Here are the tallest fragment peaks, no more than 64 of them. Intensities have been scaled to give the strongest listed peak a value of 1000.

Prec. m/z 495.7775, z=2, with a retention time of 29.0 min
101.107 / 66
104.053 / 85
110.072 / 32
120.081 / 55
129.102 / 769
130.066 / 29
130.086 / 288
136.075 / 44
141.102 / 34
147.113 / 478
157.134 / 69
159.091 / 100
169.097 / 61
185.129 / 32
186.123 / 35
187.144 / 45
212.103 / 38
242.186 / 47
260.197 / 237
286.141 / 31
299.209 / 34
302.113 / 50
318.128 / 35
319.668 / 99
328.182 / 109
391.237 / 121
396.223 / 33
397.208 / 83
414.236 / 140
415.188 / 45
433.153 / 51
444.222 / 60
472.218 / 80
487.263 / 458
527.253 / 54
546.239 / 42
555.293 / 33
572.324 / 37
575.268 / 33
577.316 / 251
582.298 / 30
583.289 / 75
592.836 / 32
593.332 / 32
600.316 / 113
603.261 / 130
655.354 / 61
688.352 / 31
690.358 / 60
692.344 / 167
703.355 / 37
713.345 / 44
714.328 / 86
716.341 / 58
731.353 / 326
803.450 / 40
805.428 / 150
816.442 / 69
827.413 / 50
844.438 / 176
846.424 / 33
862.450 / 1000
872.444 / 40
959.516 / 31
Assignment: KGLDWMLK - 0.99
Molecular formula: C46H75N11O11S
Monoisotopic mass: 989.5368 Da
Cleavages seen: 7 of 7
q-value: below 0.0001
Species: Akkermansia muciniphila
Order not shown by the fragments: none
Fragment assignments:
- a(1), 101.107
- imm M, 104.053
- y(1)-H2O, 129.102
- y(1)-NH3, 130.086
- y(1), 147.113
- imm W, 159.091
- b(2)-NH3, 169.097
- b(2), 186.123
- y(2)-H2O, 242.186
- y(2), 260.197
- internal-GLD, 286.141
- b(3), 299.209
- internal-DW, 302.113
- internal-WM, 318.128
- y(3), 391.237
- b(4)-H2O, 396.223
- b(4)-NH3, 397.208
- b(4), 414.236
- internal-DWM, 433.153
- internal-GLDW, 472.218
- prec-NH3^2, 487.263
- internal-LDWM, 546.239
- y(4), 577.316
- b(5)-H2O, 582.298
- b(5)-NH3, 583.289
- b(5), 600.316
- y(5), 692.344
- a(6), 703.355
- b(6)-H2O, 713.345
- b(6)-NH3, 714.328
- b(6), 731.353
- y(6), 805.428
- a(7), 816.442
- b(7)-NH3, 827.413
- b(7), 844.438
- y(7), 862.450

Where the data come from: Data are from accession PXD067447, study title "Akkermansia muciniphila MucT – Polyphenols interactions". Species sampled: Akkermansia muciniphila ATCC BAA-835. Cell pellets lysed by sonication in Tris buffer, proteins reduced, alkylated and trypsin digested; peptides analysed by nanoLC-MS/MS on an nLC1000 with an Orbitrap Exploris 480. For digestion, trypsin was used. Precursors were fragmented using HCD; instrument: Orbitrap Exploris 480.